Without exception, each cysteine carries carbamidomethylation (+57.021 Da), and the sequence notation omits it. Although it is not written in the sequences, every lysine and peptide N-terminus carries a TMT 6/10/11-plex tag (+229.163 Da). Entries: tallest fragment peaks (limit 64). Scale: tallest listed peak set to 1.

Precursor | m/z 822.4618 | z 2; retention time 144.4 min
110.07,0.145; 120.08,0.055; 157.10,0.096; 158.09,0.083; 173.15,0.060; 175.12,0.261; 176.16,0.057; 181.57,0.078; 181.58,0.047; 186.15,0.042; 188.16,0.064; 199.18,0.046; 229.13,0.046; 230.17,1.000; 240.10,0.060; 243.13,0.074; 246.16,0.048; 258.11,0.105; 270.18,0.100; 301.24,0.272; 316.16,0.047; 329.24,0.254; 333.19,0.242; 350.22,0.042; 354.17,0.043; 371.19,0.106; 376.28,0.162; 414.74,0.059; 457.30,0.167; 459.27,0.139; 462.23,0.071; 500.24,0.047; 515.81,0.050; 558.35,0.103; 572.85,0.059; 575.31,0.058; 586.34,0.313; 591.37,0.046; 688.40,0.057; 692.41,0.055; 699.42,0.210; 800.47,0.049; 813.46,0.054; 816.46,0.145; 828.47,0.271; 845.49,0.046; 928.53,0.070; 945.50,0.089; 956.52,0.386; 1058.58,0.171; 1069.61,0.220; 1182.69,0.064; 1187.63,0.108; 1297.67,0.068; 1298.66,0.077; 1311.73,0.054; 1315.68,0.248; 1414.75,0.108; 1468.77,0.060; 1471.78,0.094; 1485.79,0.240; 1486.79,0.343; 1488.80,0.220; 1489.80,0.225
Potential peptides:
- VQELEQLIESAR	0.99
Molecular formula: C68[13C]4H123N18[15N]O24
Mass error: -0.1 ppm
Bonds covered: 11 of 11
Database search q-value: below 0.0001
Taxon: Mus musculus
Fragment ions: 158.09 y1-NH3+; 175.12 y1+; 229.13 y2-NH3+; 230.17 whole tag; 240.10 internal-QE-H2O; 243.13 internal-EL; 246.16 y2+; 258.11 internal-QE; 301.24 a1+; 316.16 y3-NH3+; 329.24 b1+; 333.19 y3+; 371.19 internal-QEL; 457.30 b2+; 462.23 y4+; 500.24 internal-QELE; 558.35 a3+; 575.31 y5+; 586.34 b3+; 688.40 y6+; 699.42 b4+; 800.47 a5+; 813.46 precursor-H2O++; 816.46 y7+; 828.47 b5+; 928.53 a6+; 945.50 y8+; 956.52 b6+; 1058.58 y9+; 1069.61 b7+; 1182.69 b8+; 1187.63 y10+; 1297.67 y11-H2O+; 1298.66 y11-NH3+; 1311.73 b9+; 1315.68 y11+

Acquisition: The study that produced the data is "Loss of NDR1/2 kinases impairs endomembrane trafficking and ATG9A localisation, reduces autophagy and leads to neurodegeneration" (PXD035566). Sample source (organism): Mus musculus. Digestion was done with trypsin. The instrument in this experiment was Orbitrap Eclipse; ions were fragmented by HCD.